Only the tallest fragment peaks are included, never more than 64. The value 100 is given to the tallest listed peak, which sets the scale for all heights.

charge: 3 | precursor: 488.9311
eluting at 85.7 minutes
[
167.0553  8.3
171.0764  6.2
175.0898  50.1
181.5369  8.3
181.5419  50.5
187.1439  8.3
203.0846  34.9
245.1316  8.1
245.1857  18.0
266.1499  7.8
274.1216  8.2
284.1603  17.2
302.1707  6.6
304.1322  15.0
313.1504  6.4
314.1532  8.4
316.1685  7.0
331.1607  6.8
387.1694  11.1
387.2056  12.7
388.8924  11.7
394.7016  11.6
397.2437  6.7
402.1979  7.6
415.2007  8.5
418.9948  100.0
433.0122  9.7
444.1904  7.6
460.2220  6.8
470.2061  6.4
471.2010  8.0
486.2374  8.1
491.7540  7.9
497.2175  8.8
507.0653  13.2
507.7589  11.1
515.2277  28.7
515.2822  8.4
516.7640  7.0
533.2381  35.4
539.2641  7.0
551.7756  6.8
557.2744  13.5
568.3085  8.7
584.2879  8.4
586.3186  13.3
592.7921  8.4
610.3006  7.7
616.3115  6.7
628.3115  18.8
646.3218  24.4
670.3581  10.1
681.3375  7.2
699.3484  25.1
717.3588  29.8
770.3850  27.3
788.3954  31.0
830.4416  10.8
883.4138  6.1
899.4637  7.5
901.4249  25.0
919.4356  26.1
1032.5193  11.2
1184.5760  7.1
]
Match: AMTTGAIAAMLSTIL
Confidence: 0.99
PTMs: none
Calculated mass: 1463.7728 Da
Error: -0.9 ppm
Share of listed intensity explained: 51%
Bonds covered: 9 of 14
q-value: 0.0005
From protein: Proteasome subunit beta type-1 (PSMB1, P20618)
Residues: 110-124
Labelled peaks:
245.1857  y2
203.0846  b2
304.1322  b3
533.2381  b6
646.3218  b7
717.3588  b8
788.3954  b9
919.4356  b10
1032.5193  b11
387.1694  b4-H2O
444.1904  b5-H2O
515.2277  b6-H2O
628.3115  b7-H2O
699.3484  b8-H2O
770.3850  b9-H2O
901.4249  b10-H2O
175.0898  a2
245.1316  ML internal
274.1216  AAM internal
284.1603  LST-H2O internal
302.1707  LST internal
316.1685  AML internal
331.1607  TTGA internal
387.2056  IAAM internal

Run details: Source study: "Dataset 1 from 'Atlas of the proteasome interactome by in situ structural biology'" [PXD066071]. Material from Homo sapiens was analysed. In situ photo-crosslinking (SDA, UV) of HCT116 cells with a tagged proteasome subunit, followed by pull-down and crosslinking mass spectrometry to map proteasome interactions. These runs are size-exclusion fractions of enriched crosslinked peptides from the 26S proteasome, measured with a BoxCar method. Experimental condition: treatment: in situ SDA crosslinking with UV; fraction: SEC fraction 6. Peptides were generated by digestion with trypsin. Instrument: Orbitrap Eclipse.